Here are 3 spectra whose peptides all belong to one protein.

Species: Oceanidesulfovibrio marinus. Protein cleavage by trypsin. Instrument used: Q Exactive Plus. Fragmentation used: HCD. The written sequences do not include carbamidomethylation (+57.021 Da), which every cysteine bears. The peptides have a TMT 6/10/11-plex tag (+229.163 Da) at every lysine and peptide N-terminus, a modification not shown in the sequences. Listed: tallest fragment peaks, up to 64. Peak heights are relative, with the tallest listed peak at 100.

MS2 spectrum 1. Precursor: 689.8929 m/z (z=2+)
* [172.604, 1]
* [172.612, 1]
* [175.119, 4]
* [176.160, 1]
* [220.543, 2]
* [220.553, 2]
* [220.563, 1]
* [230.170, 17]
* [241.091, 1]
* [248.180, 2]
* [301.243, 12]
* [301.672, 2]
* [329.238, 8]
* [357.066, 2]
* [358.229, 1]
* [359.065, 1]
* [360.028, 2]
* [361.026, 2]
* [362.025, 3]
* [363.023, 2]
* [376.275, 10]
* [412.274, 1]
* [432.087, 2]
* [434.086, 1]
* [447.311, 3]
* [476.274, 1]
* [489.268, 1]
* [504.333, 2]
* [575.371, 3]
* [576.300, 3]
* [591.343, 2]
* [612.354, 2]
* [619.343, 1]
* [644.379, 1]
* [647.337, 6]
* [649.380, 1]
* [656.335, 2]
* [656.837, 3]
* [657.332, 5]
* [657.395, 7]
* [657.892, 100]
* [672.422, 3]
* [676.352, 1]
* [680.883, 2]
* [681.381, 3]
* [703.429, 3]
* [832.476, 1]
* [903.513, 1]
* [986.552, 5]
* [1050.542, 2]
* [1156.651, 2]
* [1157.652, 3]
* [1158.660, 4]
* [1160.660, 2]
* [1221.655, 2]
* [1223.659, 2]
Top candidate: VM(+15.99)AEQAQK
Match confidence: secure, 99%
Labelled peaks: 230.170 is cleaved tag, 301.243 is a1+, 329.238 is b1+, 376.275 is y1+, 412.274 is b2-CH4SO+, 476.274 is b2+, 504.333 is y2+, 575.371 is y3+, 612.354 is b4-CH4SO+, 657.892 is precursor-CH4SO++, 676.352 is b4+, 680.883 is precursor-H2O++, 681.381 is precursor-NH3++, 703.429 is y4+, 832.476 is y5+, 903.513 is y6+, 986.552 is y7-CH4SO+, 1050.542 is y7+

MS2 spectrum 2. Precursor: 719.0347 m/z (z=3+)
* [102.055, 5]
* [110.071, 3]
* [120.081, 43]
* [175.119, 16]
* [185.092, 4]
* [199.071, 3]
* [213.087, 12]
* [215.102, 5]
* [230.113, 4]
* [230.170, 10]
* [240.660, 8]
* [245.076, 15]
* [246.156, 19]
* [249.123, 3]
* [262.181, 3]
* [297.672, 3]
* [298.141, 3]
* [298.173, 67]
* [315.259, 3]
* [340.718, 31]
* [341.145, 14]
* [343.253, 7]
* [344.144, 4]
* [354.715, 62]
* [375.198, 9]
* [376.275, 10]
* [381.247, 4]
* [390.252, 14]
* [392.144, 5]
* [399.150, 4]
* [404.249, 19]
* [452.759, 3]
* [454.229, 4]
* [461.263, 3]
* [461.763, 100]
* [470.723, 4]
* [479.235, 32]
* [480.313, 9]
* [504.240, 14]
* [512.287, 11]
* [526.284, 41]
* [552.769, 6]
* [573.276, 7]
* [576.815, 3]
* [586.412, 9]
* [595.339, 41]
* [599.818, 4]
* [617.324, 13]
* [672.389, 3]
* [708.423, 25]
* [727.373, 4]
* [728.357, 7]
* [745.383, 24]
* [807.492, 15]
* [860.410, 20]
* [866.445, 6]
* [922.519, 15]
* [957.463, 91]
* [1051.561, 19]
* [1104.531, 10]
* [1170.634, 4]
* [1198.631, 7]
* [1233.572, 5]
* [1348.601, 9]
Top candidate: LHDLVDEFPDQLEEAR
Match confidence: secure, 99%
Labelled peaks: 102.055 is immonium E, 110.071 is immonium H, 120.081 is immonium F, 175.119 is y1+, 185.092 is int(PD-CO), 213.087 is int(PD), 215.102 is int(VD), 230.170 is cleaved tag, 240.660 is b2++, 245.076 is int(DE), 246.156 is y2+, 298.173 is b3++, 315.259 is a1+, 341.145 is int(PDQ), 343.253 is b1+, 344.144 is int(VDE), 354.715 is b4++, 375.198 is y3+, 392.144 is int(DEF), 404.249 is b5++, 452.759 is b6-H2O++, 454.229 is int(PDQL), 461.763 is b6++, 470.723 is y8-NH3++, 479.235 is y8++, 480.313 is b2+, 504.240 is y4+, 526.284 is b7++, 552.769 is y9++, 595.339 is b3+, 599.818 is b8++, 617.324 is y5+, 708.423 is b4+, 727.373 is y6-H2O+, 728.357 is y6-NH3+, 745.383 is y6+, 807.492 is b5+, 860.410 is y7+, 922.519 is b6+, 957.463 is y8+, 1051.561 is b7+, 1104.531 is y9+, 1170.634 is a8+, 1198.631 is b8+, 1233.572 is y10+, 1348.601 is y11+

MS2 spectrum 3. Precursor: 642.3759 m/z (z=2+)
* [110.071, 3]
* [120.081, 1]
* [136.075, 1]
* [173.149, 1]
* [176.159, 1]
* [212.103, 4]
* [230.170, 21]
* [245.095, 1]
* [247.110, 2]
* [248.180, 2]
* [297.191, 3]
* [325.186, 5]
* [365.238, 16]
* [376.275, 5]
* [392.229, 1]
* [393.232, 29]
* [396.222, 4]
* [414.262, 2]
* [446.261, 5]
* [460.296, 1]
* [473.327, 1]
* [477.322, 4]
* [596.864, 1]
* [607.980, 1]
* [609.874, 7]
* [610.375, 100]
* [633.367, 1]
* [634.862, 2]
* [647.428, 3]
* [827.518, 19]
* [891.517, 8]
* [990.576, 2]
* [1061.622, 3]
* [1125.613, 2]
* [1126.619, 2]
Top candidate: YPM(+15.99)GITK
Match confidence: secure, 99%
Labelled peaks: 136.075 is immonium Y, 230.170 is cleaved tag, 365.238 is a1+, 376.275 is y1+, 393.232 is b1+, 414.262 is y6-CH4SO++, 446.261 is y6++, 460.296 is y2-NH3+, 477.322 is y2+, 610.375 is precursor-CH4SO++, 633.367 is precursor-H2O++, 647.428 is y4+, 827.518 is y6-CH4SO+, 891.517 is y6+

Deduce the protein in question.
Acetylornithine aminotransferase (argD, A0A6P1ZEB4).

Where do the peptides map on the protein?
YPMGITK (23-29), VMAEQAQK (65-72), LHDLVDEFPDQLEEAR (321-336).

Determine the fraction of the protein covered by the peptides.
The protein has 398 residues and they cover 31 of them (8%).